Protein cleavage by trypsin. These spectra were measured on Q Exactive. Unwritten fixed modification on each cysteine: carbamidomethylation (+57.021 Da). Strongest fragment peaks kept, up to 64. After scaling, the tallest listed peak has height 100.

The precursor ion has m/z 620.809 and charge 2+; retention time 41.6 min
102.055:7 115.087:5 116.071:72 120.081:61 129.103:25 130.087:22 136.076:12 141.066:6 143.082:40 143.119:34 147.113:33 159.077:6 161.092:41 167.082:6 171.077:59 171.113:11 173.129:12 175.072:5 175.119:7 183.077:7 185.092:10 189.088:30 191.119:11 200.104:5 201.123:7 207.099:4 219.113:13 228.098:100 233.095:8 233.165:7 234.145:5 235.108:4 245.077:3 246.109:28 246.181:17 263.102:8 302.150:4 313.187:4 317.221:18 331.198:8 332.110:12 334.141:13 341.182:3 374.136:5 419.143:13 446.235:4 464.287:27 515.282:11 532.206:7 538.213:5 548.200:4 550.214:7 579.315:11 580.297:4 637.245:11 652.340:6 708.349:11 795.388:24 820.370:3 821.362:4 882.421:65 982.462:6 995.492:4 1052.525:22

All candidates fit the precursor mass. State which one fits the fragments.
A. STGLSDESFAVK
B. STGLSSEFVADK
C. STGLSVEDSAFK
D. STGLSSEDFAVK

(D)

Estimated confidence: 0.99
Fragment matches:
| m/z | ion |
|---|---|
| 102.06 | imm. E |
| 120.08 | imm. F |
| 129.10 | y1-H2O |
| 130.09 | y1-NH3 |
| 141.07 | internal-TG-H2O |
| 143.12 | internal-GL-CO |
| 147.11 | y1 |
| 159.08 | internal-TG |
| 161.09 | a2 |
| 171.08 | b2-H2O |
| 171.11 | internal-GL |
| 173.13 | internal-LS-CO |
| 175.07 | internal-SS |
| 189.09 | b2 |
| 191.12 | internal-FA-CO |
| 201.12 | internal-LS |
| 219.11 | internal-FA |
| 228.10 | b3-H2O |
| 235.11 | internal-DF-CO |
| 245.08 | internal-ED |
| 246.11 | b3 |
| 246.18 | y2 |
| 263.10 | internal-DF |
| 317.22 | y3 |
| 332.11 | internal-SED |
| 334.14 | internal-DFA |
| 341.18 | b4-H2O |
| 419.14 | internal-SSED |
| 464.29 | y4 |
| 579.32 | y5 |
| 708.35 | y6 |
| 795.39 | y7 |
| 882.42 | y8 |
| 995.49 | y9 |
| 1052.53 | y10 |